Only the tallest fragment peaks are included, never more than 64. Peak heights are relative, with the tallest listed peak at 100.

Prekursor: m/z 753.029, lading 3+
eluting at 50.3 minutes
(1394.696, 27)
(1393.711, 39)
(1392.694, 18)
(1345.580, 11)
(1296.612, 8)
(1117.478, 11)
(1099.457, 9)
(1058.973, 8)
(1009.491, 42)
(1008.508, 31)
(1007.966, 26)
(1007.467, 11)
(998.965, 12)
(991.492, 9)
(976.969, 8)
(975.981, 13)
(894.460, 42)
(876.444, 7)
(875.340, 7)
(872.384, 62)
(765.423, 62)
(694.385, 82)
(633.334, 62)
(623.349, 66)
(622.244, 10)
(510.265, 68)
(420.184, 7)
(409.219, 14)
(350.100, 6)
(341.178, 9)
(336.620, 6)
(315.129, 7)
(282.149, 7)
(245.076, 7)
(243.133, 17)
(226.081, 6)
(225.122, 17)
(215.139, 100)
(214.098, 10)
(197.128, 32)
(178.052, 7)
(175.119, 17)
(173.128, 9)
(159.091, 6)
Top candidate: EIGSSM(ox)DKPSSIN(deam)EAAITSFR
Certainty: 0.90
Other contenders: EIGSSM(ox)DKPSSINEAAITSFR selected as M+1 (confidence 0.05)
Chemical formula: C94H153N25O37S | Calculated monoisotopic mass: 2256.0580 Da | Matched intensity: 59% | Backbone bonds with an ion: 9 of 20 | Source protein: Phosphatidylserine decarboxylase (ASPBRDRAFT_49221, A0A1L9U396) | Residues: 115-135 | Stretches of unproven order: E1-I2, G3-I12, S19-F20
Assigned peaks (first sequence): 175.119 y1, 215.139 a2, 225.122 b2-18, 243.133 b2, 245.076 internal N(deam)E, 341.178 internal DKP, 350.100 internal SM(ox)D, 409.219 y3, 510.265 y4, 623.349 y5, 694.385 y6, 765.423 y7, 894.460 y8, 998.965 y19-18^2+, 1007.966 y19^2+, 1009.491 y9, 1117.478 b11-18, 1345.580 b13-18

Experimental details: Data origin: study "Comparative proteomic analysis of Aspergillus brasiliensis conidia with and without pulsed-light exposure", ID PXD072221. The specimen is from Aspergillus brasiliensis CBS 101740. Shotgun proteomics compared Aspergillus brasiliensis conidia exposed to a high-fluence pulsed-light treatment (xenon lamp) with untreated conidia, to assess molecular alterations such as oxidative damage. Four biological replicates per condition, label-free. Recorded for this sample: strain: CBS 101740; material: conidia; treatment: pulsed light; dose: 1.24 J/cm2. Peptides were generated by digestion with trypsin. MS used: Q Exactive HF.